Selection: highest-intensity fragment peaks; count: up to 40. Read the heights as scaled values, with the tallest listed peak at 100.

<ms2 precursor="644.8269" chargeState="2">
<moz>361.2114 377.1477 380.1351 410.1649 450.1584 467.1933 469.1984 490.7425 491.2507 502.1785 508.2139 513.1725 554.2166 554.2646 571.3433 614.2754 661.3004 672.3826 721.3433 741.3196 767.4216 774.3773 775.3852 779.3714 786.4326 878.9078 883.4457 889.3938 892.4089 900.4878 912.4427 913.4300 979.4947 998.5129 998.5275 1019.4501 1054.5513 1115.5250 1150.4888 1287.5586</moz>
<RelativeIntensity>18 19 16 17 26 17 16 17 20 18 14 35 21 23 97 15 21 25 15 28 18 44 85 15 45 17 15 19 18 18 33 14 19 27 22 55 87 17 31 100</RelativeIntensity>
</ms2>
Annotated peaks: 361.2114 y3 +VDK; 571.3433 y5 +PL; 672.3826 y6 +T; 786.4326 y7 +N; 900.4878 y8 +N; 1054.5513 y10 +GP; 883.4457 y8-NH3
Interpretation: FSGPNNTPLVDK - very strong
Elemental formula: C57H89N15O19
Calculated mass: 1287.6459 Da
Matched intensity: 26%
Bond coverage: 6 of 11
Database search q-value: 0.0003
Organism: Mus musculus
Precursor neutral mass: 1287.639 Da
Order not shown by the fragments: F1-S2, G3-P4, P8-L9, V10-K12

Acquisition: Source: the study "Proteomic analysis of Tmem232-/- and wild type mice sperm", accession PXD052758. Species of origin: Mus musculus. The sample: material: sperm from caudal epididymis; time: 8 weeks old; multiplexed genotypes: Tmem232 knockout and wild type. Proteolytic enzyme: trypsin. Spectrometer: timsTOF Pro. The peak lists were processed by MaxQuant, which moves fragments of known charge to their 1+ m/z.